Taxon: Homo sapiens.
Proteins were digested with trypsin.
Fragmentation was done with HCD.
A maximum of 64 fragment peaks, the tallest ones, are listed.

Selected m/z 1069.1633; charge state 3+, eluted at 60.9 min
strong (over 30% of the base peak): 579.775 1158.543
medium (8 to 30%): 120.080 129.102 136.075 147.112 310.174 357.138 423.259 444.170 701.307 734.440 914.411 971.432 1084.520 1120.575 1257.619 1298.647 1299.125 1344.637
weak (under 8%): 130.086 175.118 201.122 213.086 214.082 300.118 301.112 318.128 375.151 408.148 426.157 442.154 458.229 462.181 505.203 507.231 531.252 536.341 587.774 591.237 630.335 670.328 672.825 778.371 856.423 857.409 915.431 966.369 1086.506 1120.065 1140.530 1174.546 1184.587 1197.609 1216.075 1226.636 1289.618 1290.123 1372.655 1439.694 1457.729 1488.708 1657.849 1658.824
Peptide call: (+43.01)-TSSGSFGGNEGFTYISLLSVPFGGVGHSGMGR
Reliability: 0.90
Modifications: carbamylation on the N-terminus
Chemical formula: C140H209N39O46S
Calculated monoisotopic mass: 3204.4935 Da
Mass error: -7.9 ppm
Share of listed intensity explained: 51%
From protein: Aldehyde dehydrogenase family 3 member B2 (ALDH3B2, P48448)
Organism: Homo sapiens
Neutral mass: 3204.468 Da
Fragment matches:
1158.54 y12
579.78 y12^2
1298.65 y26^2
1344.64 y14
120.08 immonium F
1257.62 y13
914.41 y10
136.08 immonium Y
701.31 y7
1657.85 y17
214.08 b2-H2O
507.23 y5
1457.73 y15
1140.53 y12-H2O
857.41 y9
201.12 IS internal
1290.12 y26-NH3^2
301.11 b3-H2O
1439.69 y15-H2O
1184.59 y23^2
1120.07 y22^2
672.83 y14^2
531.25 y11^2
175.12 y1
1289.62 y26-H2O^2